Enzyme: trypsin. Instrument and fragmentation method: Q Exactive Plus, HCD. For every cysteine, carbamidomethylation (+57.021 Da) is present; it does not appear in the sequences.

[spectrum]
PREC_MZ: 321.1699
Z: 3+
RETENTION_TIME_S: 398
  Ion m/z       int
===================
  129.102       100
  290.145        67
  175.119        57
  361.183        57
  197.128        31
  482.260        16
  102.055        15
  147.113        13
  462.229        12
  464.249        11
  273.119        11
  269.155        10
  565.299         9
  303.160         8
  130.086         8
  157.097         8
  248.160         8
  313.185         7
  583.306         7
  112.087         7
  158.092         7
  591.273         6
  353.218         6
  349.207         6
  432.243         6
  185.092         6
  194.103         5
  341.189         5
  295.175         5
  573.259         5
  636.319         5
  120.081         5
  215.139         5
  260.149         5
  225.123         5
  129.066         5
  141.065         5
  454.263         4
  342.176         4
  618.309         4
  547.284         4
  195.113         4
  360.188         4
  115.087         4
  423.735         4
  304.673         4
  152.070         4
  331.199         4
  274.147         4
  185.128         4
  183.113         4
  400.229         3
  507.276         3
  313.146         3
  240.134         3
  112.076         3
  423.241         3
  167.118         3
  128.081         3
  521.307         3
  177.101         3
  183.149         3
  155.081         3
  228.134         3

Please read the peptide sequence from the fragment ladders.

Since the precursor at m/z 321.1699 has charge 3+, its neutral mass is 960.488 Da.

The y series is read from the C-terminus and starts from water plus a proton (19.018):
y1 175.119: +156.101 = R
y2 290.145: +115.026 = D
y3 361.183: +71.038 = A
y4 462.229: +101.046 = T
y5 591.273: +129.044 = E
Subtracting the last y ion from MH+: 370.22 = residues not identified by this step

These steps get as far as (370.22 Da)ETADR, leaving the gaps open.

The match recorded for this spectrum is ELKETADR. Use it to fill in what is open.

- ELK: calculated 370.222, observed 370.22
The peptide's calculated mass is 960.488 Da.

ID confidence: confident
Fragment annotation: 290.145 y2, 175.119 y1, 361.183 y3, 482.260 b4-H2O, 102.055 a1, 462.229 y4, 273.119 y2-NH3, 583.306 b5-H2O, 112.087 imm(R-NH3), 158.092 y1-NH3, 591.273 y5, 353.218 b3-H2O, 573.259 y5-H2O, 215.139 a2, 225.123 b2-H2O, 360.188 y6 2+